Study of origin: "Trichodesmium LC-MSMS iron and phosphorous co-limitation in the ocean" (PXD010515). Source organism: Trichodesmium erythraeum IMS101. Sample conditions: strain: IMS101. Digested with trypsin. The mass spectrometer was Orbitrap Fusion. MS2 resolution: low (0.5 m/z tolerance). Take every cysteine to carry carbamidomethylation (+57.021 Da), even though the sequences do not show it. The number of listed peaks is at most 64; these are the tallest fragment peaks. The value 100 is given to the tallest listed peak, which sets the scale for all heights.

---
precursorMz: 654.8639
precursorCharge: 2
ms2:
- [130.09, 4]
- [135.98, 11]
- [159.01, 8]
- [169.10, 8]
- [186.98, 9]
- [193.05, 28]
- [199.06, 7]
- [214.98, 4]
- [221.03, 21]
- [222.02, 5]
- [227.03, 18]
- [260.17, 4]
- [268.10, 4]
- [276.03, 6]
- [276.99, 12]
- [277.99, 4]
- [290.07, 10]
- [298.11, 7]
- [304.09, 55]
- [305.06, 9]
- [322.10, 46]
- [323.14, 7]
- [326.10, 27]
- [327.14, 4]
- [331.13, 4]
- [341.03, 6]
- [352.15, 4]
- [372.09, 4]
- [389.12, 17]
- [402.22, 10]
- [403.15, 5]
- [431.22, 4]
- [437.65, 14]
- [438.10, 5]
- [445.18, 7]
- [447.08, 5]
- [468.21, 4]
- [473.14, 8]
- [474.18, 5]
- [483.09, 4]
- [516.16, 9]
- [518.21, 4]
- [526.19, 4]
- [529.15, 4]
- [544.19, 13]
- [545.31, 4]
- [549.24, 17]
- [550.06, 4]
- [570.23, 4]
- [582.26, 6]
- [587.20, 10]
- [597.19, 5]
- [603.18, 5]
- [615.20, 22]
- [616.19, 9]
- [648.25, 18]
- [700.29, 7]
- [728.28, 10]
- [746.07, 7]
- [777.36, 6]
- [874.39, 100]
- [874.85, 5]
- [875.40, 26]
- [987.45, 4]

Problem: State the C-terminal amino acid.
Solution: The residue is lysine (K).

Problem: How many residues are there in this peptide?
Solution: Length: 12 residues.

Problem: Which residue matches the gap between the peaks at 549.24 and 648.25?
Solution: Observed 99.01, residue mass 99.07, matched to valine (V).

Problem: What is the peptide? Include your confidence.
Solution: GYTIPEVFAALK
Assignment confidence: confident, 99%

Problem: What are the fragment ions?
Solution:
- y1-NH3, 130.09
- imm(Y), 135.98
- a2, 193.05
- b2, 221.03
- y2, 260.17
- b3-H2O, 304.09
- b3, 322.10
- y3, 331.13
- y7(2+), 389.12
- y4, 402.22
- y8(2+), 437.65
- y5, 549.24
- y5 iso1, 550.06
- y6, 648.25
- y7, 777.36
- y8, 874.39
- y9, 987.45

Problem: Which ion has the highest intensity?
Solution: The peak at m/z 874.39 is the ion y8, which here means the last 8 residues (PEVFAALK), charge 1+.

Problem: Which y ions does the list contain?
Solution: y2, y3, y4, y5, y6, y7, y8 and y9.

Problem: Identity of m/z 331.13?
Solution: The ion at m/z 331.13 is y3, corresponding to the last 3 residues (ALK), charge 1+.